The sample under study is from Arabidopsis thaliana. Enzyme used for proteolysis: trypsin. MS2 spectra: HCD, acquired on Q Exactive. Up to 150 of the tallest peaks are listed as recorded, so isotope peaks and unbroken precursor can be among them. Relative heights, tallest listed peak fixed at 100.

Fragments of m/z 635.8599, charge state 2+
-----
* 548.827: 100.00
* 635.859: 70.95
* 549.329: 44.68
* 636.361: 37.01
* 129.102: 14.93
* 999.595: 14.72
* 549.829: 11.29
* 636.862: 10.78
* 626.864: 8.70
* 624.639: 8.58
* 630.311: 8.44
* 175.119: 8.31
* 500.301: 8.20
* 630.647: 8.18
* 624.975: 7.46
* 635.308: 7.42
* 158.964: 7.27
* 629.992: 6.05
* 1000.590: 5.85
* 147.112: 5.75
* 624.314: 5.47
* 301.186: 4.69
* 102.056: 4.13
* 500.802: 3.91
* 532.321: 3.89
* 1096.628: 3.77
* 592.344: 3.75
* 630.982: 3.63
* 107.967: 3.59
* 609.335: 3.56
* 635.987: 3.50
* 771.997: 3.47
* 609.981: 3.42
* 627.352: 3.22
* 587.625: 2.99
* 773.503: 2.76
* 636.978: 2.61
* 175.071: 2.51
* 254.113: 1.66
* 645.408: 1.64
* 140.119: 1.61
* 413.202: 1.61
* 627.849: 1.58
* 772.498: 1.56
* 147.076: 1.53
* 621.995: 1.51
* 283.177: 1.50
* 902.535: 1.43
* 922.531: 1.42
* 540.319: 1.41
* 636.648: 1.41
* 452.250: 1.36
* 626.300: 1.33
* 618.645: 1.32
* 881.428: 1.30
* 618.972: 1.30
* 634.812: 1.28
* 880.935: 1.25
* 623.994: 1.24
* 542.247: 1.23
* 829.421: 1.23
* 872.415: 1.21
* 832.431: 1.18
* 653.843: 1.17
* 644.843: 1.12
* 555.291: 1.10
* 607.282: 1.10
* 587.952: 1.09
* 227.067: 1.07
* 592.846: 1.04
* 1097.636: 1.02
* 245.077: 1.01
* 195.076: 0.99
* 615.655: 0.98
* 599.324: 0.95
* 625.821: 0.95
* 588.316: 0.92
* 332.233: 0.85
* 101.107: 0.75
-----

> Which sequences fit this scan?
SSPPEKITQKR
Probability correct: 0.99

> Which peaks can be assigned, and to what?
mz,ion
101.107,immonium K
102.056,immonium E
147.076,a2
175.071,b2
175.119,y1
254.113,b3-H2O
452.250,PPEK internal
500.301,y8(2+)
500.802,y8(2+)+i
532.321,y4
540.319,y9-NH3(2+)
548.827,y9(2+)
549.329,y9(2+)+i
549.829,y9(2+)+2i
592.344,y10(2+)
592.846,y10(2+)+i
627.352,parent-NH3(2+)
627.849,parent-NH3(2+)+i
635.859,parent(2+)
636.361,parent(2+)+i
636.862,parent(2+)+2i
645.408,y5
773.503,y6
902.535,y7
999.595,y8
1000.590,y8+i

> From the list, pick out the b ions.
b2.

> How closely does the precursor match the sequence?
Expected m/z 635.8593; deviation +0.9 ppm.

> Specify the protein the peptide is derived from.
DEK domain-containing chromatin-associated protein 3 (DEK3, Q9SUA1), residues 612 to 622; it is shared, with other genes numbering 4.

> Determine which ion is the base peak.
The ion y9(2+) gives the peak at m/z 548.827; it corresponds to the last 9 residues (PPEKITQKR), charge 2+.